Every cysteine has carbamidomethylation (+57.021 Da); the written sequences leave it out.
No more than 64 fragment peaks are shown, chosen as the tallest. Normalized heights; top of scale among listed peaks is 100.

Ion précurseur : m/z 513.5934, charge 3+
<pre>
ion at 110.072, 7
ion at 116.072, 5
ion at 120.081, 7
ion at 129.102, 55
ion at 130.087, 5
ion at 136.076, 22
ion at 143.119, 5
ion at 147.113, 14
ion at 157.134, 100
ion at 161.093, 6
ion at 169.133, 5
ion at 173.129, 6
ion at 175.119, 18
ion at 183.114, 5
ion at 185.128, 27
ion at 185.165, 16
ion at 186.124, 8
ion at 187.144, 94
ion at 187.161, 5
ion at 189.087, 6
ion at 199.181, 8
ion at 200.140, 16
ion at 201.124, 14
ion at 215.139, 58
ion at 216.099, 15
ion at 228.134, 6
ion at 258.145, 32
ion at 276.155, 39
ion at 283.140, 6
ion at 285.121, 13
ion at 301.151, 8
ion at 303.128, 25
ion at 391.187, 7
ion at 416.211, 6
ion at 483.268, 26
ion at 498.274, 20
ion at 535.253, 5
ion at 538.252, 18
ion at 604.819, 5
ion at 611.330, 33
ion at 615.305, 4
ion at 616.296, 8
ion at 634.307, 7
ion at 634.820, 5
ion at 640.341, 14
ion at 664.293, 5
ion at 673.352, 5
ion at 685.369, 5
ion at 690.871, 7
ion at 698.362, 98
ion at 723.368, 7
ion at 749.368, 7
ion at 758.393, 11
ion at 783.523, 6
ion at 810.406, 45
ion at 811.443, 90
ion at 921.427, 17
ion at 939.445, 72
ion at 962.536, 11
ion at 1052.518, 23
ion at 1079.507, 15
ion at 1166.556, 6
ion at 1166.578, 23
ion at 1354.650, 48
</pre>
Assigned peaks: imm(F) (120.081), y1-H2O (129.102), y1-NH3 (130.087), y1 (147.113), a2 (157.134), b2 (185.128), y2-H2O (258.145), y2 (276.155), int. STN-H2O (285.121), int. STN (303.128), y3 (391.187), y4 (538.252), y11++ (634.307), y6 (723.368), y7 (810.406), y8-H2O (921.427), y8 (939.445), y9 (1052.518), y10 (1166.578), y12 (1354.650)
Likeliest peptide: ALSTNIESGKFDEK
Confidence in the match: secure, 99%
Could also be: none
Modified residues: none; Formula: C66H107N17O25; Monoisotopic mass: 1537.7624 Da; Error: -2.6 ppm; Bonds covered: 11 of 13; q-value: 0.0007; Protein: Plasma membrane ATPase (SMACR_02399, A0A8S8ZI81); Location: 11-24; Organism: Sordaria macrospora; Observed mass: 1537.758 Da; Residues whose order the peaks leave open: A1-L2, G9-K10

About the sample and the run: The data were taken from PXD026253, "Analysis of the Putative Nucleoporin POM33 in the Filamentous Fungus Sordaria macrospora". Taxonomy: Sordaria macrospora. Experimental condition: material: mycelium; medium: biomalt maize medium (BMM), liquid; time: 3 days growth; extract: anti-TagRFP-T pulldown, in-gel tryptic digest. The digestion used trypsin. MS instrument: Q Exactive HF. Peaks come from MaxQuant's processed lists, in which most multiply charged fragments are given as 1+.